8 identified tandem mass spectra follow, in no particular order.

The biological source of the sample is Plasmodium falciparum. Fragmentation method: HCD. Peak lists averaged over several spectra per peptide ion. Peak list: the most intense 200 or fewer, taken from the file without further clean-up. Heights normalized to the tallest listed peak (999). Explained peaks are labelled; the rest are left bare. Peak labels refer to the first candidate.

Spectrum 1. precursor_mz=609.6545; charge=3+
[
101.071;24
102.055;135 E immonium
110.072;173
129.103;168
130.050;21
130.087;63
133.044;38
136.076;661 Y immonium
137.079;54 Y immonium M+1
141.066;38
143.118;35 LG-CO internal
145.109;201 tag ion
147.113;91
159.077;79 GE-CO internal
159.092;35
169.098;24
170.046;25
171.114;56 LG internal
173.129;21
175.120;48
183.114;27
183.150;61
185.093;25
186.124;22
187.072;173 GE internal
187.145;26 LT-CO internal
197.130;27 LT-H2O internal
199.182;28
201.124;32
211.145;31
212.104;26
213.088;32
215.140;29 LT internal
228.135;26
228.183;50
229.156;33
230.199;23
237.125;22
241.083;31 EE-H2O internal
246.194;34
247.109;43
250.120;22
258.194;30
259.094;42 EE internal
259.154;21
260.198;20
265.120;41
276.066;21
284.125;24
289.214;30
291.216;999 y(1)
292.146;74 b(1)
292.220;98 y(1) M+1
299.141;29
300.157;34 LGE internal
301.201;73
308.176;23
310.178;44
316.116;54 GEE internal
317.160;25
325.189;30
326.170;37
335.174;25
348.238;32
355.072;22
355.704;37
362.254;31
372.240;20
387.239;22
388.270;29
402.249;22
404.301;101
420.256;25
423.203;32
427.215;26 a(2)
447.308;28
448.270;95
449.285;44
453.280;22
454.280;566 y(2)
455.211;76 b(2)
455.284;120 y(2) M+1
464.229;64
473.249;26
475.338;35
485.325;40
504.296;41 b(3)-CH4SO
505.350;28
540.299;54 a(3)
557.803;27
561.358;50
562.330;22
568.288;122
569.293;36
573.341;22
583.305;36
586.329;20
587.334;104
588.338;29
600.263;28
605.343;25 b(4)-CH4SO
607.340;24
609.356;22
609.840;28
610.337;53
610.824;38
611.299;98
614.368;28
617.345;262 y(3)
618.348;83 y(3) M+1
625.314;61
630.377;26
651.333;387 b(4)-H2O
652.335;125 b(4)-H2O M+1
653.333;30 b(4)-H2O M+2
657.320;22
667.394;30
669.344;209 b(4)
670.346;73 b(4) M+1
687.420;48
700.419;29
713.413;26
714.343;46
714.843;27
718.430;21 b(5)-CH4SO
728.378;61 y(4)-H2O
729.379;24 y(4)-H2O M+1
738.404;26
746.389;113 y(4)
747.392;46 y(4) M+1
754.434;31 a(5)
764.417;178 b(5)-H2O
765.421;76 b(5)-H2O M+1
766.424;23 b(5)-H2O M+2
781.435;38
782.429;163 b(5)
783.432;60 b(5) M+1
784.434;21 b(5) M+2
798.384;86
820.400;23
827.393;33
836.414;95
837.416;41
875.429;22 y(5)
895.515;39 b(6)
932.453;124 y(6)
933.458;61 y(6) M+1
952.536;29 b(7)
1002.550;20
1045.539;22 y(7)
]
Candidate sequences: {"(+144.10)-M(+15.99)YLTILGEEYYK(+144.10)": 0.99}

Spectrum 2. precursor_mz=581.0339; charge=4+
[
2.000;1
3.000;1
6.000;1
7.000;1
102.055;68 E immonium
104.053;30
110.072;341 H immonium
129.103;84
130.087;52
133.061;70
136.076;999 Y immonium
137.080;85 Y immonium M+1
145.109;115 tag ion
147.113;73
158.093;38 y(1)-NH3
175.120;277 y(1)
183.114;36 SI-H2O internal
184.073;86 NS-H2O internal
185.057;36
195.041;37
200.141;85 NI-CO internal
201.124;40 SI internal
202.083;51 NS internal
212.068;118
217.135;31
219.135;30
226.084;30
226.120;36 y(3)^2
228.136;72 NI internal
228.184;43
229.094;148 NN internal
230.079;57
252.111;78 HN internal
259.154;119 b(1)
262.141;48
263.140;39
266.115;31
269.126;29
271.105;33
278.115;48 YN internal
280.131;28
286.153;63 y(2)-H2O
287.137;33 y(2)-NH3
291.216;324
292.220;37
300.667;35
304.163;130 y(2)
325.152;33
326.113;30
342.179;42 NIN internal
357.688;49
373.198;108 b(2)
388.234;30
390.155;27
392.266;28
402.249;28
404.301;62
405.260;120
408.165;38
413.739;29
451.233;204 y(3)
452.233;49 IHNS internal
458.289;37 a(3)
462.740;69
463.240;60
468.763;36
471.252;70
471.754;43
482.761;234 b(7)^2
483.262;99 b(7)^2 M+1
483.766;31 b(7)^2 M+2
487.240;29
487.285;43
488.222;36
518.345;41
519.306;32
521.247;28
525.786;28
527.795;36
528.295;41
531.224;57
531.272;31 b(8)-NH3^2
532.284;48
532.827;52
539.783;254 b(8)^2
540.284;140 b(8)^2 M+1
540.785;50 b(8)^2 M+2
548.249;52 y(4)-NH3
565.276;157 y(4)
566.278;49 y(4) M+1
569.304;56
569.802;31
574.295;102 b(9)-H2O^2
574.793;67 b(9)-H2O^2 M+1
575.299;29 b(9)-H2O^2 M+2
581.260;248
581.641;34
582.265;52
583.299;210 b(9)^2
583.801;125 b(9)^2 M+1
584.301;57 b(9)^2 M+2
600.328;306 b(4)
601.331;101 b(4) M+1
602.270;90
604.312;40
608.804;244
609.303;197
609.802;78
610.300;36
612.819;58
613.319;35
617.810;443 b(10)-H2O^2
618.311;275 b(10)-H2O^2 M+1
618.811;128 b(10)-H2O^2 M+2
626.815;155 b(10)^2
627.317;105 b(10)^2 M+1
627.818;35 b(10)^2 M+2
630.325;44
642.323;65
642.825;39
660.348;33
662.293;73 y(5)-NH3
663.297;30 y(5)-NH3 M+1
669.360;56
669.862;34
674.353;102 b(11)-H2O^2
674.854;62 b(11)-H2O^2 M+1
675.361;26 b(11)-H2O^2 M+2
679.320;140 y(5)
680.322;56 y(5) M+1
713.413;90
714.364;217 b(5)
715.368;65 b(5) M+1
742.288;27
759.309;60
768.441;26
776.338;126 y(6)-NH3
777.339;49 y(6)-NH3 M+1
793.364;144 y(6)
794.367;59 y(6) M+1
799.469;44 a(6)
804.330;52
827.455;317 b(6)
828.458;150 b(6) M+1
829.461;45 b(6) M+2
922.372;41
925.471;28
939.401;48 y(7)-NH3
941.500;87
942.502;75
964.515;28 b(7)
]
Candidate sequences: {"(+144.10)-NNINNIHNSSIYNNNFER": 0.99}

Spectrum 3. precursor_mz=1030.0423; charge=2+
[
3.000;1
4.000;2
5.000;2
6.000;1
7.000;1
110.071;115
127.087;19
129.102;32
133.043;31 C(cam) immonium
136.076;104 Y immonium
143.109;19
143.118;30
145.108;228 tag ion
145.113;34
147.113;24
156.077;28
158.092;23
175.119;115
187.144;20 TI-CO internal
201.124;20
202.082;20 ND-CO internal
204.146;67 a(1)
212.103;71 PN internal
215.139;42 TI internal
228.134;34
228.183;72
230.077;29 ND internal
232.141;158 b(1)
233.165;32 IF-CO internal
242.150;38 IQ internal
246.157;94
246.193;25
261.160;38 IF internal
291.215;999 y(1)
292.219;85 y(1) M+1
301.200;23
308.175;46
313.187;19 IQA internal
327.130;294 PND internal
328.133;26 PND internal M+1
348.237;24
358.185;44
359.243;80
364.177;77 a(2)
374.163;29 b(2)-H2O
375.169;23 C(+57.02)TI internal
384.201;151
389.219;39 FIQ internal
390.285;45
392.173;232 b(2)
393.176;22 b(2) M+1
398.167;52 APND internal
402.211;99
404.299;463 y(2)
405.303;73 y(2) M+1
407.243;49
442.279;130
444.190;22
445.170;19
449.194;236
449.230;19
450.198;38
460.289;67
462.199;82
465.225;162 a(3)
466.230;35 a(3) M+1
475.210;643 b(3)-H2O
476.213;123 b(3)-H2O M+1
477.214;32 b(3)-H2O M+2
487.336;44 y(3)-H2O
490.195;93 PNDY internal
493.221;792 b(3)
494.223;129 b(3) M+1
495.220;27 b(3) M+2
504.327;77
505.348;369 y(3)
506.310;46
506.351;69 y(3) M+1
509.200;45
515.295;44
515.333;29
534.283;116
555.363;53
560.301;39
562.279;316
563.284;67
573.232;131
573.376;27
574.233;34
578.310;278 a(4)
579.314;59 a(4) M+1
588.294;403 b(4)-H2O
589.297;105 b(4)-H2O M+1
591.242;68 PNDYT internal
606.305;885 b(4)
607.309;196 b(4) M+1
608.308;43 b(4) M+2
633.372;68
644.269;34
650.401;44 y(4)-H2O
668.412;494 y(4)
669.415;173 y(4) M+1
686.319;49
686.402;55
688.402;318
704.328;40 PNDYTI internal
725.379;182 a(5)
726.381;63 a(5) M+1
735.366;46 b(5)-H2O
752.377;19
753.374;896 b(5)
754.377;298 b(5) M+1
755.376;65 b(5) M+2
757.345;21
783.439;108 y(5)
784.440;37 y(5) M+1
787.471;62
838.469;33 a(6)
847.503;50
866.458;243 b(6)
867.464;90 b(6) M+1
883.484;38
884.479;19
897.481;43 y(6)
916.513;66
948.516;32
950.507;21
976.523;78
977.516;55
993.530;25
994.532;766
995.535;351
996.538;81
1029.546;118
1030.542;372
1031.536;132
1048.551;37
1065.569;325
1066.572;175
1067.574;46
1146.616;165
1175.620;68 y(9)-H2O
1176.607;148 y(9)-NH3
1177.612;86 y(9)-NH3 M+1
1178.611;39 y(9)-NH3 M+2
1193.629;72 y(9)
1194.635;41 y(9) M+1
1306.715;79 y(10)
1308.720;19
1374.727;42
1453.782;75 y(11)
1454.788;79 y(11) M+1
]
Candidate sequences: {"(+144.10)-SC(+57.02)TIFIQAPNDYTIK(+144.10)": 0.99}

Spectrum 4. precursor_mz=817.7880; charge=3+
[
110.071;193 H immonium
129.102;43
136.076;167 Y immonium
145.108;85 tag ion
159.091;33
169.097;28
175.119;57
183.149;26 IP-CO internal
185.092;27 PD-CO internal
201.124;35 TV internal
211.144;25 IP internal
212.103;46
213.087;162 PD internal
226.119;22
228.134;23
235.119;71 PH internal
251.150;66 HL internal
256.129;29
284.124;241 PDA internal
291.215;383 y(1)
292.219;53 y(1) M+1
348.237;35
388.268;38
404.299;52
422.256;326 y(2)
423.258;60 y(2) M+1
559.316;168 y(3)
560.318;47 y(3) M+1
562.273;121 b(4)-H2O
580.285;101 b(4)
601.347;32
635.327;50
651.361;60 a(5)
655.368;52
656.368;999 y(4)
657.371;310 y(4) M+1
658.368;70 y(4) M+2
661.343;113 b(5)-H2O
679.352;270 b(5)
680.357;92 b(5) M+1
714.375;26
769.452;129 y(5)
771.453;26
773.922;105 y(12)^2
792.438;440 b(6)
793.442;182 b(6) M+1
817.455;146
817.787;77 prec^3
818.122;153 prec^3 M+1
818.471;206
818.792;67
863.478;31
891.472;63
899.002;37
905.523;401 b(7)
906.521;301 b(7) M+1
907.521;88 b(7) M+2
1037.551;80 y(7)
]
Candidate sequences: {"(+144.10)-NYGTVLIPDALLMHLPHMK(+144.10)": 0.99}

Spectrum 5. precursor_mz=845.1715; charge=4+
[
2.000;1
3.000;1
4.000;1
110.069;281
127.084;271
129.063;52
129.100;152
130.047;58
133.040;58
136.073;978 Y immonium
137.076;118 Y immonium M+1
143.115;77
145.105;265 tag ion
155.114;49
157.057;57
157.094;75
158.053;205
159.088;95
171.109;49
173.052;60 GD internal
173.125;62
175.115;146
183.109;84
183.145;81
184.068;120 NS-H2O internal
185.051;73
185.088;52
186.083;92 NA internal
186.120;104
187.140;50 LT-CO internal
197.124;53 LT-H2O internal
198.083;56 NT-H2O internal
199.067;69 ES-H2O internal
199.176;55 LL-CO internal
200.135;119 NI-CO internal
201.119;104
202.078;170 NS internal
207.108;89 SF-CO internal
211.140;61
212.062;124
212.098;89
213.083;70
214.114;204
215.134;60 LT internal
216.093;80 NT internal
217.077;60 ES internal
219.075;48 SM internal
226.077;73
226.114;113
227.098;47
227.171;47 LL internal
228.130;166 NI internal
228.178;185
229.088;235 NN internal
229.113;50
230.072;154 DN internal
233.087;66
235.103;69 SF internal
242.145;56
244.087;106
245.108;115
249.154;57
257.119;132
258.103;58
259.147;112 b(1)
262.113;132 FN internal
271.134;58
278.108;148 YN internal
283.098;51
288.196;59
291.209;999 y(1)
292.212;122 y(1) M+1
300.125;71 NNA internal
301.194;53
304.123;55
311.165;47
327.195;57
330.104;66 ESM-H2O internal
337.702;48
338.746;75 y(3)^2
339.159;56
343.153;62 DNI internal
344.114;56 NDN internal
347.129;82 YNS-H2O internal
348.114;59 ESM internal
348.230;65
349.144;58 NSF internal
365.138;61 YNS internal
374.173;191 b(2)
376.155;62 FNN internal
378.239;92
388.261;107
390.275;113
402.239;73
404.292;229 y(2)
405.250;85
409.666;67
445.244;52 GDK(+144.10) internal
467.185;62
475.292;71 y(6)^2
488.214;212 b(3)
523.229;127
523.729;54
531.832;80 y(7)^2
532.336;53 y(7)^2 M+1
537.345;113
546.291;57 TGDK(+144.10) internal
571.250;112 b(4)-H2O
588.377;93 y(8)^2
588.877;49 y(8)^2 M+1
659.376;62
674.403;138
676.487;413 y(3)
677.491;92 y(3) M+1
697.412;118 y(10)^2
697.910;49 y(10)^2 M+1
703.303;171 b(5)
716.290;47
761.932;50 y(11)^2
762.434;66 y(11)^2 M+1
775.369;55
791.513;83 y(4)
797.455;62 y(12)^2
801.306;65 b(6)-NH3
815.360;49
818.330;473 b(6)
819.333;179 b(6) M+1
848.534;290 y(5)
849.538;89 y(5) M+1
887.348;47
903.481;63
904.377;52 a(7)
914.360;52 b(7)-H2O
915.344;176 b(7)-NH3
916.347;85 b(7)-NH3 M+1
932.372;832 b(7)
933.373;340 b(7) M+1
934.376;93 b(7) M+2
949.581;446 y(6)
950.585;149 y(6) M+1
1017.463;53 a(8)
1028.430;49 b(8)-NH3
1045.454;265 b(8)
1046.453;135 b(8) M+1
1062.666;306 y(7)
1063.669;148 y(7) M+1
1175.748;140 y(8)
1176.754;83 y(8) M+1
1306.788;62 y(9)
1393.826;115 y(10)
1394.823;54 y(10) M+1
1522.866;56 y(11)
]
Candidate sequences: {"(+144.10)-NDNTNDNIYNSFNNAESMLLTGDK(+144.10)LK(+144.10)": 0.99}

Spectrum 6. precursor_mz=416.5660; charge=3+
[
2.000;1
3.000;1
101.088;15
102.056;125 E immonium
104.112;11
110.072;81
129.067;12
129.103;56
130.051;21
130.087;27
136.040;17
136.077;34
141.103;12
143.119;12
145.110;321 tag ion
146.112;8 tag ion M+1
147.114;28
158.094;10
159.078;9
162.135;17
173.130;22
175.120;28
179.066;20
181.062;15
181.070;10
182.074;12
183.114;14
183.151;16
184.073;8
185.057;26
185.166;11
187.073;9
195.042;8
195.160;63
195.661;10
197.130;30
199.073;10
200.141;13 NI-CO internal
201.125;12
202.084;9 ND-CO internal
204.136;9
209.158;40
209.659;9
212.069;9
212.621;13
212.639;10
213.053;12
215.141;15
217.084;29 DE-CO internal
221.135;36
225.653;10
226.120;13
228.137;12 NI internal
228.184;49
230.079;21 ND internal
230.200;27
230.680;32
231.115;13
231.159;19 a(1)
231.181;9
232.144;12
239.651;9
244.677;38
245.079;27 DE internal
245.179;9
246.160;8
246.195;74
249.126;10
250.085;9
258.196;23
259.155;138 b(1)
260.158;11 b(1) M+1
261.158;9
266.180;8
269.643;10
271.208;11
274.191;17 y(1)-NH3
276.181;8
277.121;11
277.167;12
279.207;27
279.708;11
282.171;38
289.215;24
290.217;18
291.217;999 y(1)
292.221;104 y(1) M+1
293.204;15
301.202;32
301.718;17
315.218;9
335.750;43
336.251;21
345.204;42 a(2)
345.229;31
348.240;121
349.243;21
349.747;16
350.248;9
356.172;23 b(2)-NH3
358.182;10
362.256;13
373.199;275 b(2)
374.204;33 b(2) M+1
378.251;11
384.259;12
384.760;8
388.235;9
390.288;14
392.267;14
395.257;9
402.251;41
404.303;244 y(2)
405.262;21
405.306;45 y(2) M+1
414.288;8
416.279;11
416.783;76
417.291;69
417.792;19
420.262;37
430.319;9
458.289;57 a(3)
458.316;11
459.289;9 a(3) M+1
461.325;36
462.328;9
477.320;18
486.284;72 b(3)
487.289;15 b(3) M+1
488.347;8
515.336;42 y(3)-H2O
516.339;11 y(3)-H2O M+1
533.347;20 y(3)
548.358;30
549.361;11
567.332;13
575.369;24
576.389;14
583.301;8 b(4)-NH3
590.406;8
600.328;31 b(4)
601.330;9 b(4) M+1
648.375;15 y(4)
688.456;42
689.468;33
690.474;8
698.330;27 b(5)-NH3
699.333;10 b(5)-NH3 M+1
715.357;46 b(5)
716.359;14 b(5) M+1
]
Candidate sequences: {"(+144.10)-NNINDEIK(+144.10)": 0.99}

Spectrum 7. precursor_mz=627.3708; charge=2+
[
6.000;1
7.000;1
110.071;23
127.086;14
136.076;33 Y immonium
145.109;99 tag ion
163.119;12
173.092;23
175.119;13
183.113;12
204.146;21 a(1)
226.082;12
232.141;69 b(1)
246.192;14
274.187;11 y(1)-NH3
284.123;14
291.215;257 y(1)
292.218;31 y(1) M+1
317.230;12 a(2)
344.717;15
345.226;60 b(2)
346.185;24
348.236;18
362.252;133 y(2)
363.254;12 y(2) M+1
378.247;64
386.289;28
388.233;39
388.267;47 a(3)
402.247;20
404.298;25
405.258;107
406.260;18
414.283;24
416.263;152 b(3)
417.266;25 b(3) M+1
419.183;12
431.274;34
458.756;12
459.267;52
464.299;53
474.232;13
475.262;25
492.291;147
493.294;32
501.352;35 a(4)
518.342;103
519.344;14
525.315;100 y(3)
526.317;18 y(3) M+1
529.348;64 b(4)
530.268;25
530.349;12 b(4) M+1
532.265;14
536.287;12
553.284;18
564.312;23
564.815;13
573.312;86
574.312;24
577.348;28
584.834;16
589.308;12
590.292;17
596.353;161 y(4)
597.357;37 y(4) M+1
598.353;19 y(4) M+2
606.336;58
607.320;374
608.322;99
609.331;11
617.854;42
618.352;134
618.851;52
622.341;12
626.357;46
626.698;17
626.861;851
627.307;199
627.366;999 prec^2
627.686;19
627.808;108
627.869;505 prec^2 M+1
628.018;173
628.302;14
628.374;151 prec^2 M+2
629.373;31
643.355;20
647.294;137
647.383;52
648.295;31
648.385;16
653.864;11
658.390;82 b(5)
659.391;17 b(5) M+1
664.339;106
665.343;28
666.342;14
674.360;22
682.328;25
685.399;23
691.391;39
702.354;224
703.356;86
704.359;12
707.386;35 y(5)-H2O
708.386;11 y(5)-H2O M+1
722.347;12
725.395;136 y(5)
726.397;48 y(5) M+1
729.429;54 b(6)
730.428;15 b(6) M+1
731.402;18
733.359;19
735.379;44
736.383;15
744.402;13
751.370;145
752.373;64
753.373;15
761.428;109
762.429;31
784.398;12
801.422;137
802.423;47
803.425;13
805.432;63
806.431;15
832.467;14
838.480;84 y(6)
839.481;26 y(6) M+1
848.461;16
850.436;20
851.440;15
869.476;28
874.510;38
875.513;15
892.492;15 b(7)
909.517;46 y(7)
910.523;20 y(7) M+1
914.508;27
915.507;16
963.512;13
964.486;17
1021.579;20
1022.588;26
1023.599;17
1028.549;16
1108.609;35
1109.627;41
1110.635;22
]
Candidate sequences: {"(+144.10)-SLAIEAYAK(+144.10)": 0.99}

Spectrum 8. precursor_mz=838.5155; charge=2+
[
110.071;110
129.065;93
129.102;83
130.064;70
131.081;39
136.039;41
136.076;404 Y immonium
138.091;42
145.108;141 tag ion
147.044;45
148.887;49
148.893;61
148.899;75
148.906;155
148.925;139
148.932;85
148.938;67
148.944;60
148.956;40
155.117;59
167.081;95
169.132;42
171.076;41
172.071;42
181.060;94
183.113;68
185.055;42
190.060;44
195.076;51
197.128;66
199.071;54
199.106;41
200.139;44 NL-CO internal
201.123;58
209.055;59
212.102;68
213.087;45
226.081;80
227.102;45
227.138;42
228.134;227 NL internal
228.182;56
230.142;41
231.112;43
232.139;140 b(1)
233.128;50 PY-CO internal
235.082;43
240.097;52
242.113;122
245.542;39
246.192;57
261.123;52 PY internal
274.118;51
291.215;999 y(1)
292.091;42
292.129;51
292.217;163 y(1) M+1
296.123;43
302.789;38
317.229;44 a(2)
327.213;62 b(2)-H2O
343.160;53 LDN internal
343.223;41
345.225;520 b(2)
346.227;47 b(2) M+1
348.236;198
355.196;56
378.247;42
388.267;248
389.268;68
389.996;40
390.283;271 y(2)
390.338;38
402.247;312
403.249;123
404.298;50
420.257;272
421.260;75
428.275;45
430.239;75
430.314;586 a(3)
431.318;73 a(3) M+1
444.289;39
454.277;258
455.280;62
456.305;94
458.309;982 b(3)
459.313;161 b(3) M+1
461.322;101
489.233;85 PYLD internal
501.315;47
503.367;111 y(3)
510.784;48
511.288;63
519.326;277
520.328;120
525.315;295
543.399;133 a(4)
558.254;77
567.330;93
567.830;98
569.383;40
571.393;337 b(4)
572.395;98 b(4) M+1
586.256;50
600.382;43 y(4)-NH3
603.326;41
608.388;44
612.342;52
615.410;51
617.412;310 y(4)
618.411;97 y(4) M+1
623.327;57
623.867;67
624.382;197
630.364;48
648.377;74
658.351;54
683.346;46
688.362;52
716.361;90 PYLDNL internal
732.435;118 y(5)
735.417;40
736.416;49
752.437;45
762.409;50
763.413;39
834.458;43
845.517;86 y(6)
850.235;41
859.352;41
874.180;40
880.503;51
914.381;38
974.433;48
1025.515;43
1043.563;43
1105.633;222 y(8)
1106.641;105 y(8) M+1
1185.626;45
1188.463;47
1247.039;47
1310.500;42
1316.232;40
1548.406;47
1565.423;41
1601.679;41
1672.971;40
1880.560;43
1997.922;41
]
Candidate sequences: {"(+144.10)-SLLIPYLDNLVK(+144.10)": 0.99}